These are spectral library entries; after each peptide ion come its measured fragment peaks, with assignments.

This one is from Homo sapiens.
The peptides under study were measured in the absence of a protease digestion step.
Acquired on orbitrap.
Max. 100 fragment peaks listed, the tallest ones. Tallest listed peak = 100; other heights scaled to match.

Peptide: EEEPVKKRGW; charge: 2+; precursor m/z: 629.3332
91.055 [1]
129.103 [4]
130.779 [1]
136.062 [1]
203.103 [1]
231.098 [1] "a2"
241.082 [3] "b2-H2O"
259.093 [3] "b2"
360.017 [1]
418.220 [1] "y3"
546.314 [3] "y4"
674.410 [4] "y5"
773.476 [1] "y6"
870.532 [32] "y7"
981.562 [12] "y8-H2O"
999.575 [10] "y8"
1053.569 [3] "b9"
1071.580 [4]
1110.598 [1] "y9-H2O"
1128.613 [4] "y9"
1221.624 [4]
1239.648 [47]
1257.659 [100] "prec"
Confidence: 99%